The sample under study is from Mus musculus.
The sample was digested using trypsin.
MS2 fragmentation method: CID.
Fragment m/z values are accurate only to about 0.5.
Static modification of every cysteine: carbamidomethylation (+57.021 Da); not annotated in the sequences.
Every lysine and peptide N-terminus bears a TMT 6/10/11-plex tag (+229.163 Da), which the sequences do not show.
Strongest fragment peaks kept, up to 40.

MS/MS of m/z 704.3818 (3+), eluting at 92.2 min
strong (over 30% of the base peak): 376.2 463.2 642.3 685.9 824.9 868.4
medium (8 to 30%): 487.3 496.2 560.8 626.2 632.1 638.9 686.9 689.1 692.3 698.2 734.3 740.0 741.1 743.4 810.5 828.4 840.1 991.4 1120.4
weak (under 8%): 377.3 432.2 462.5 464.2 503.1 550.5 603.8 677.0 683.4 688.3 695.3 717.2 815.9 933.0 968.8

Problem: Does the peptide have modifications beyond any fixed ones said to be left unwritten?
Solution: No, there is none to report.

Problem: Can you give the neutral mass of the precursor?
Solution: It comes to 2110.124 Da, via (m/z − 1.00728) × 3.

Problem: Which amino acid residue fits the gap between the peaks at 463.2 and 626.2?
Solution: The distance between the peaks is 163.0, which fits the residue mass of tyrosine (Y), 163.1.

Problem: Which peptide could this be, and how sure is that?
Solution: FISLTSLEYSDYSK, 0.99

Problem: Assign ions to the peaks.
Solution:
| m/z | ion |
|---|---|
| 376.2 | y1 |
| 463.2 | y2 |
| 464.2 | y2 iso1 |
| 496.2 | b7^2 or y6^2 |
| 560.8 | y7^2 or b8^2 |
| 626.2 | y3 |
| 642.3 | b9^2 |
| 677.0 | b10-18^2 |
| 685.9 | b10^2 |
| 734.3 | b11-18^2 |
| 741.1 | y4 |
| 743.4 | b11^2 |
| 810.5 | y5-18 |
| 815.9 | b12-18^2 |
| 824.9 | b12^2 |
| 828.4 | y5 |
| 868.4 | b13^2 or y13^2 |
| 991.4 | y6 or b7 |
| 1120.4 | y7 or b8 |

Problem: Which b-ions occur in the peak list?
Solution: b9, b10, b11 and b12.

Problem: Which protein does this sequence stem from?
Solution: Translation initiation factor eIF2B subunit alpha (Eif2b1, Q99LC8), residues 75 to 88.